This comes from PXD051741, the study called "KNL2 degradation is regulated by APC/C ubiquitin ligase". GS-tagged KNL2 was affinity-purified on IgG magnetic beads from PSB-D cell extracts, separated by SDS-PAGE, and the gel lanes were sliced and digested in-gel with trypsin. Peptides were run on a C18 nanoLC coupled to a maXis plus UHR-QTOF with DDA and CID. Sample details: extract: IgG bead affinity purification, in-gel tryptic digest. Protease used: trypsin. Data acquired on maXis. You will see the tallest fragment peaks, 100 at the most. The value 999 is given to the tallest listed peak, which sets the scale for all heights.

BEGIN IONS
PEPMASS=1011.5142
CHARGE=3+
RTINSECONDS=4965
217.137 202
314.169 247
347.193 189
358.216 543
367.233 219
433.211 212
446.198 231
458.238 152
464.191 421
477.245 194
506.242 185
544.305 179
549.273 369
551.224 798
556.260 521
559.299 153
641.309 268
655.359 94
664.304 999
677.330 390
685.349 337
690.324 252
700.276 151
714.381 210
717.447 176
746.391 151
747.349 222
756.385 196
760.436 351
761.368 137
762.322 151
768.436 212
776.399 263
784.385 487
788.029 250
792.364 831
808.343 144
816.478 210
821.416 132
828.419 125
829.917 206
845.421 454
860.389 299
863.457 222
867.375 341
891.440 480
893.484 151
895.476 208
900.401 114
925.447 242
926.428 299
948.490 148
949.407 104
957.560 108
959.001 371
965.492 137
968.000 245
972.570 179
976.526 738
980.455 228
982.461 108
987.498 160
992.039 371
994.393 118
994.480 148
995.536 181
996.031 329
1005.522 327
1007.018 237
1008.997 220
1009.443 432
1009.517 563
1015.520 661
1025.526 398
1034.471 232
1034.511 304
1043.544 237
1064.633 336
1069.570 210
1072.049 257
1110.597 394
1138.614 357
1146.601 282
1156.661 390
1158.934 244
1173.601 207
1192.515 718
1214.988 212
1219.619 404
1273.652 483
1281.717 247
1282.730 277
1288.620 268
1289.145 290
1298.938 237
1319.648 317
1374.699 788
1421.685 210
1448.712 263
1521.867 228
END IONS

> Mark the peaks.
y5	664.304
y6	792.364
y4	551.224
b12	1374.699
b3	358.216
PLETD internal	556.260
b11	1273.652
y7	891.440
y3	464.191
b10	1110.597
prec-H2O+++	1005.522
y11	1319.648
y22++	1288.620
y12	1448.712
b7	768.436
y20-H2O++	1173.601
y14++	829.917
a2	217.137
y8-NH3	987.498
b9-NH3	994.480
y14-NH3++	821.416

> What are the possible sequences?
{"MLIVPDVQDVYTPLETDVIVQLSEC(cam)R": "confident"}